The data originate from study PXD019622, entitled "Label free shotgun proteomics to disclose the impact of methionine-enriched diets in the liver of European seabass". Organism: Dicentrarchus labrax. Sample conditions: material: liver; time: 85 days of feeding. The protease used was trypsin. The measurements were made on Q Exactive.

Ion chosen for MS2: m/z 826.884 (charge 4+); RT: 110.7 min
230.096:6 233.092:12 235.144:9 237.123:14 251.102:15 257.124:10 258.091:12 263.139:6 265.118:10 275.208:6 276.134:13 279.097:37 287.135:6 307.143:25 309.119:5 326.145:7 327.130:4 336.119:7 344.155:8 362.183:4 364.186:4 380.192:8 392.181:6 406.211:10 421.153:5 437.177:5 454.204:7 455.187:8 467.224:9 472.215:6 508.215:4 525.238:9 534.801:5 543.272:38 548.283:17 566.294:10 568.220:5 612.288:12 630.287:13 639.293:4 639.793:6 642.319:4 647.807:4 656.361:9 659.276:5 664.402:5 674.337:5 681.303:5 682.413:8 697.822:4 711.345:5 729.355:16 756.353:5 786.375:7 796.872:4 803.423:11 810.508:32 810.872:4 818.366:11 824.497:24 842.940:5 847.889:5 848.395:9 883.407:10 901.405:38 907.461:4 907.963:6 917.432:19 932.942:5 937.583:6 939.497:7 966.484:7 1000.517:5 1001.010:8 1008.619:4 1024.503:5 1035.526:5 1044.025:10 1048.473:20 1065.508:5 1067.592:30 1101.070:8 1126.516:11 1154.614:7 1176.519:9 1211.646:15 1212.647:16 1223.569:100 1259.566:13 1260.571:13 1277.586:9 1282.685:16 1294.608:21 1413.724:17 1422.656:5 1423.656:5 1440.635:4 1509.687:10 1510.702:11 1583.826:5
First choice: LEHSVYGDFQTYVAGQSQAPC[Carbamidomethyl]YFIHVC[Carbamidomethyl]K
Match confidence: 99%
Competing matches: n/a
Elemental formula: C149H214N38O44S2
Calculated monoisotopic mass: 3303.5118 Da
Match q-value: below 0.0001
From protein: Glycine N-methyltransferase (gnmt, A0A8P4JUS2)
Residues: 273-300
Precursor neutral mass: 3303.507 Da
Stretches of unproven order: L1-H3, Q10-T11, G15-Q16, F23-I24, C27-K28
Labelled peaks: internal PC[Carbamidomethyl]-CO 230.096, internal VY-CO 235.144, internal TY-CO 237.123, internal AGQ 257.124, internal PC[Carbamidomethyl] 258.091, internal VY 263.139, internal TY 265.118, internal FQ 276.134, internal SQA 287.135, y2 307.143, internal QSQ-H2O 326.145, internal YGD 336.119, internal QSQ 344.155, b3-H2O 362.183, internal TYV 364.186, b3 380.192, y3 406.211, internal PC[Carbamidomethyl]Y 421.153, b4 467.224, y4 543.272, b5-H2O 548.283, b5 566.294, internal PC[Carbamidomethyl]YF 568.220, y9^2 612.288, b11-H2O^2 630.287, b11^2 639.293, b11^2 iso1 639.793, y10^2 647.807, internal PC[Carbamidomethyl]YFI 681.303, b6-H2O 711.345, b6 729.355, b7 786.375, b14-H2O^2 796.872, y6 803.423, y13-NH3^2 810.872, internal PC[Carbamidomethyl]YFIH 818.366, y14^2 847.889, y14^2 iso1 848.395, y15^2 883.407, b8 901.405, y16^2 932.942, y7 966.484, b9 1048.473, y8 1126.516, y9 1223.569, b11-H2O 1259.566, b11-H2O iso1 1260.571, b11 1277.586, y10 1294.608, y11 1422.656, y11 iso1 1423.656, b12 1440.635, y12 1509.687, y12 iso1 1510.702